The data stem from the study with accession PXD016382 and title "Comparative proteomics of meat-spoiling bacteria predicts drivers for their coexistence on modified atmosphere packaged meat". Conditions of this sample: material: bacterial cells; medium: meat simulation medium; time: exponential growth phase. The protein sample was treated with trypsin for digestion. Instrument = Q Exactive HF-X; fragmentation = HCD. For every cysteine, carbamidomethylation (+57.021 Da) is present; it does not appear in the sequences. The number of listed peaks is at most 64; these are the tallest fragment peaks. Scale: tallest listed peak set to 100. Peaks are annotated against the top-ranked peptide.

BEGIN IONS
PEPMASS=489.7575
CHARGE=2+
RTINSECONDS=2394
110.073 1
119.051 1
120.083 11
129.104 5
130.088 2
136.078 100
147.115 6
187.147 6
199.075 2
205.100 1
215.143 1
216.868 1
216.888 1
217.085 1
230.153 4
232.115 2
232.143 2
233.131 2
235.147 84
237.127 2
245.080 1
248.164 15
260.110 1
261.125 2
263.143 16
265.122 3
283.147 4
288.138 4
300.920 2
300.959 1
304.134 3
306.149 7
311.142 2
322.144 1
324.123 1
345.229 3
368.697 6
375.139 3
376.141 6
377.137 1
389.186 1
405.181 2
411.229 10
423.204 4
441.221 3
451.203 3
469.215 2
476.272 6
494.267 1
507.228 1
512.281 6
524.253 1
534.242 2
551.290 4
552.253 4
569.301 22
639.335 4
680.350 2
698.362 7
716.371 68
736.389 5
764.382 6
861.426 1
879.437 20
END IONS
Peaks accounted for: 120.083 -> imm. F, 129.104 -> y1-H2O, 130.088 -> y1-NH3, 136.078 -> imm. Y, 147.115 -> y1, 205.100 -> internal FG, 230.153 -> y2-H2O, 235.147 -> a2, 237.127 -> internal TY-CO, 248.164 -> y2, 263.143 -> b2, 265.122 -> internal TY, 283.147 -> internal YF-CO, 288.138 -> internal FGT-H2O, 304.134 -> internal GTY-H2O, 306.149 -> internal FGT, 311.142 -> internal YF, 322.144 -> internal GTY, 411.229 -> y3, 469.215 -> internal YFGT, 494.267 -> y4-H2O, 512.281 -> y4, 551.290 -> y5-H2O, 569.301 -> y5, 698.362 -> y6-H2O, 716.371 -> y6, 861.426 -> y7-H2O, 879.437 -> y7
Candidate: VYFGTYTK, probability 0.99
Modified residues: none
Mass error: +14.9 ppm
Matched intensity: 81%
Precursor neutral mass: 977.500 Da
Residues the ladder does not order: none
Looks chimeric with: EDPYMLGR [z=2] - 232.143 -> y2, 245.080 -> b2, 345.229 -> y3, 476.272 -> y4, 639.335 -> y5, 736.389 -> y6